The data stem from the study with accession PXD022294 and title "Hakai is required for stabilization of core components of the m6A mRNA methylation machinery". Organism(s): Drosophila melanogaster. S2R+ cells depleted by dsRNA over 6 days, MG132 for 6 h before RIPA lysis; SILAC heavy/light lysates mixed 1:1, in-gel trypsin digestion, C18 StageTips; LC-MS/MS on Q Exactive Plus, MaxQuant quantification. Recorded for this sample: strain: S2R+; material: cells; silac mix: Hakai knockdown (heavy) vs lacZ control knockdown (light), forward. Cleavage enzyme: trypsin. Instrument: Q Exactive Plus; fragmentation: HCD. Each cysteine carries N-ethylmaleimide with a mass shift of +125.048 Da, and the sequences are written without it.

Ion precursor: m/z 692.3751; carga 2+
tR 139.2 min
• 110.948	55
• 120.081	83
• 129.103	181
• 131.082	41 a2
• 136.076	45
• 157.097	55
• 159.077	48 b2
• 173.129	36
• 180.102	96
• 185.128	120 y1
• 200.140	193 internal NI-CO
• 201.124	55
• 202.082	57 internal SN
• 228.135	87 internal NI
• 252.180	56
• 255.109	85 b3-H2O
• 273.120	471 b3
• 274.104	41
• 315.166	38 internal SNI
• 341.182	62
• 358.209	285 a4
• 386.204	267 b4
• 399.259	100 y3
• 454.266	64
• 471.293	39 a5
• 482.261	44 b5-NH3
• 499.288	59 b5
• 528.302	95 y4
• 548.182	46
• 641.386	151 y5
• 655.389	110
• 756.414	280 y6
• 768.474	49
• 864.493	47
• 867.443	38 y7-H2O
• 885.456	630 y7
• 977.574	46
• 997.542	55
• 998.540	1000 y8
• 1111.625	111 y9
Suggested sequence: ASNILEDLETLR[Label:13C(6)15N(4)]
Probability correct: 0.99
Alternatives: none in contention
Calculated mass: 1382.7281 Da; Precursor mass error: +5.5 ppm; Bond coverage: 9 of 11